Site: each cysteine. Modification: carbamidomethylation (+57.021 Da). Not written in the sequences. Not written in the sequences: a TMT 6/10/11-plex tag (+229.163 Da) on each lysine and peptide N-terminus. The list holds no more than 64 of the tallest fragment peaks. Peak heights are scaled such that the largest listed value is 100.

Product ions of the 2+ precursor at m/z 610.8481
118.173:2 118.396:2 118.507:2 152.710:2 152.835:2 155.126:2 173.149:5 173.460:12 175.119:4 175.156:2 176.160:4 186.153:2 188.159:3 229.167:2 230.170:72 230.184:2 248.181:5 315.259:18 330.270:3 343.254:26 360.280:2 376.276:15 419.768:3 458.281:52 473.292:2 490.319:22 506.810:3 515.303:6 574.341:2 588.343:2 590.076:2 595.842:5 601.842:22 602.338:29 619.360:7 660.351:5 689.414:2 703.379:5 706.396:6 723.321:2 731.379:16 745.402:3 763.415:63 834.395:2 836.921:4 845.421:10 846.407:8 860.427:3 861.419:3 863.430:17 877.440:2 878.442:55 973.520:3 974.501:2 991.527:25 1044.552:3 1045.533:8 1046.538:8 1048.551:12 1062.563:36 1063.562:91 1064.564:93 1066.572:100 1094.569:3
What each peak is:
376.276: y1 +K
490.319: y2 +N
619.360: y3 +E
706.396: y4 +S
763.415: y5 +G
878.442: y6 +D
343.254: b1 +I
458.281: b2 +D
515.303: b3 +G
602.338: b4 +S
731.379: b5 +E
845.421: b6 +N
473.292: y2-NH3
745.402: y5-H2O
860.427: y6-H2O
861.419: y6-NH3
315.259: a1
574.341: a4
703.379: a5
601.842: prec-H2O++
230.170: whole tag
Candidates, best first:
1. IDGSENK (confidence 99%)
PTMs: only the fixed ones; Formula: C46[13C]8H91N11[15N]2O18; Monoisotopic mass: 1219.6814 Da; Error: +0.2 ppm; Share of listed intensity explained: 46%; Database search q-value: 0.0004; Observed mass: 1219.682 Da; Order not shown by the fragments: none

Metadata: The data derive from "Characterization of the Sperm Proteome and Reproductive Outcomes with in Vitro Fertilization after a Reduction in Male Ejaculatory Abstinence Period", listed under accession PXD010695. Species: Homo sapiens. The sample: material: sperm from semen; clinical group: normal. Proteins were digested with trypsin. The mass spectrometer used was Orbitrap Fusion, with HCD as the fragmentation method.